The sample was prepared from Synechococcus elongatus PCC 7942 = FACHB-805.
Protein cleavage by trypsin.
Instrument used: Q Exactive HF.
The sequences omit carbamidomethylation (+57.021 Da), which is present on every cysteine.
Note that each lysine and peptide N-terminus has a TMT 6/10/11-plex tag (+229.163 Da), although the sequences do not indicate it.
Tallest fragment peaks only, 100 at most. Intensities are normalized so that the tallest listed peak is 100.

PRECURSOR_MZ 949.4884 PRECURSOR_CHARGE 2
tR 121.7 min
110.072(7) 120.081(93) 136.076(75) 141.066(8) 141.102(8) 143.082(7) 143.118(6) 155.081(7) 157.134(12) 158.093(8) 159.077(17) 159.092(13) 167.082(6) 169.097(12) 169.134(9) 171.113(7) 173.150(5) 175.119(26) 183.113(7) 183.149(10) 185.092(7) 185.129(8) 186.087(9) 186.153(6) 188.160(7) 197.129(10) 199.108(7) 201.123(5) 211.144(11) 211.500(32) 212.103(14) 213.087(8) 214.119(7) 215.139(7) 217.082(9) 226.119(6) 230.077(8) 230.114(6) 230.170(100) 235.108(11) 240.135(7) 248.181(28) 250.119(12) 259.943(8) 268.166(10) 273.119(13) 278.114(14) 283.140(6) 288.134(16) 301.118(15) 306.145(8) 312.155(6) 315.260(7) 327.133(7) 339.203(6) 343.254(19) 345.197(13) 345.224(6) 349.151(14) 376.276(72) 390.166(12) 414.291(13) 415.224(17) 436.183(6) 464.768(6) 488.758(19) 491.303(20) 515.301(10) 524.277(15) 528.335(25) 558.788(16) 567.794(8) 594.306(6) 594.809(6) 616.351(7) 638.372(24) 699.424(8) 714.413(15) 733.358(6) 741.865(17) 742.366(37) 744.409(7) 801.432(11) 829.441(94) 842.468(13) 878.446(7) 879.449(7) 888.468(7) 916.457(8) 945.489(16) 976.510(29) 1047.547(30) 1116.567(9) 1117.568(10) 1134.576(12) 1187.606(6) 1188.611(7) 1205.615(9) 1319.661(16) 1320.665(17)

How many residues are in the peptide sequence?
It contains 16 residues.

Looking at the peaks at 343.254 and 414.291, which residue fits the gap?
The distance between the peaks is 71.037, which fits the residue mass of alanine (A), 71.037.

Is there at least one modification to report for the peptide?
No reportable modification.

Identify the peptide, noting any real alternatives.
1. LANWDFASANYAAAIA	0.99

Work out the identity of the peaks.
imm. F (120.081), imm. Y (136.076), imm. W (159.092), y2-H2O (185.129), internal ASA-H2O (212.103), internal AAA (214.119), internal ASA (230.114), intact tag (230.170), internal SAN (273.119), internal FAS-H2O (288.134), internal FAS (306.145), a1 (315.260), b1 (343.254), internal ANY (349.151), b2 (414.291), internal SANY (436.183), b3 (528.335), b4 (714.413), b5 (829.441), b6 (976.510), b7 (1047.547), b8-H2O (1116.567), b8-H2O isotope (1117.568), b8 (1134.576), b9-H2O (1187.606), b9-H2O isotope (1188.611), b9 (1205.615), b10 (1319.661), b10 isotope (1320.665)

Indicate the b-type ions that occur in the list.
b1, b2, b3, b4, b5, b6, b7, b8, b9 and b10.

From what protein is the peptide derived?
Superoxide dismutase [Fe] (sodB, P18655), residues 186 to 201 (other genes whose proteins hold it: 1).